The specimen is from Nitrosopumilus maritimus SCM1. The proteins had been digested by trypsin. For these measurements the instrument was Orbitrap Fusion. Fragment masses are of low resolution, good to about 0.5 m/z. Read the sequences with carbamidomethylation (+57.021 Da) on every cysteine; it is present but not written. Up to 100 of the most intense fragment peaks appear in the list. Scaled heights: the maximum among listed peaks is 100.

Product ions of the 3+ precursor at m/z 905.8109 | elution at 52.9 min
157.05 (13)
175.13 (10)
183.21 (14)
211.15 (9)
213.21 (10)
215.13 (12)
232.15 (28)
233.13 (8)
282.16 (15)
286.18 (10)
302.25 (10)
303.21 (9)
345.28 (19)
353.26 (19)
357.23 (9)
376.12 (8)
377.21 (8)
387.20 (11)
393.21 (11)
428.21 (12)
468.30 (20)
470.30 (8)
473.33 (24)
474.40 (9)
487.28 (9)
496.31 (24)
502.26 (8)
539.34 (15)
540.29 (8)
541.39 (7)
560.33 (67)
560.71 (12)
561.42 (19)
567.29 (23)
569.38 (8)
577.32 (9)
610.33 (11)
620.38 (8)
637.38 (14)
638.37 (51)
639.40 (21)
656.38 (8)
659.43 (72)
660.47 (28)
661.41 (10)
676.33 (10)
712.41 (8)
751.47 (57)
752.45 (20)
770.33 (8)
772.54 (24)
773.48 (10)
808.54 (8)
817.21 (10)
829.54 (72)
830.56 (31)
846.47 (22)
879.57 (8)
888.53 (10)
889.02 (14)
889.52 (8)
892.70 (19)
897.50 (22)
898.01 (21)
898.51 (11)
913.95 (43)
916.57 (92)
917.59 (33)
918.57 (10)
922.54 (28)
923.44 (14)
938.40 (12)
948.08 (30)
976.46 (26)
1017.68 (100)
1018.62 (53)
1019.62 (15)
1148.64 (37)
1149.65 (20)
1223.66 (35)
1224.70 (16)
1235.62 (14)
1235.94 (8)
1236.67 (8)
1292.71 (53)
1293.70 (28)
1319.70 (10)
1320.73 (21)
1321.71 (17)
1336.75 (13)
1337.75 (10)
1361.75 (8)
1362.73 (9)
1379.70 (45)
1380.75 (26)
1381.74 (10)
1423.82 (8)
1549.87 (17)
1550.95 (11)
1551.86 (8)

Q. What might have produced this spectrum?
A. VGEPIAAIGNPFGLSGSMTSGIVSQLGR
Conf.: very strong

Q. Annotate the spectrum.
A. 175.13 is y1; 232.15 is y2; 345.28 is y3; 473.33 is y4; 560.33 is y5; 659.43 is y6; 772.54 is y7; 829.54 is y8; 916.57 is y9; 1017.68 is y10; 1148.64 is y11; 1235.62 is y12; 1292.71 is y13; 1379.70 is y14; 1549.87 is y16; 897.50 is y18++; 286.18 is b3; 496.31 is b5; 567.29 is b6; 638.37 is b7; 751.47 is b8; 808.54 is b9; 922.54 is b10; 1223.66 is b13; 1336.75 is b14; 1423.82 is b15; 712.41 is b15++; 215.13 is y2-NH3; 1361.75 is y14-H2O; 1362.73 is y14-NH3; 620.38 is b7-H2O; 468.30 is a5; 539.34 is a6; 157.05 is b2 or y1-H2O; 474.40 is y4 M+1; 639.40 is b7 M+1; 660.47 is y6 M+1; 752.45 is b8 M+1; 773.48 is y7 M+1; 830.56 is y8 M+1; 917.59 is y9 M+1; 923.44 is b10 M+1; 1018.62 is y10 M+1; 1224.70 is b13 M+1; 1293.70 is y13 M+1; 1337.75 is b14 M+1; 1380.75 is y14 M+1; 1550.95 is y16 M+1

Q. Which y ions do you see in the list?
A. y1, y2, y3, y4, y5, y6, y7, y8, y9, y10, y11, y12, y13, y14, y16 and y18.

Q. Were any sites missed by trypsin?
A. No, none.

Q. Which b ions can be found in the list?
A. b3, b5, b6, b7, b8, b9, b10, b13, b14 and b15.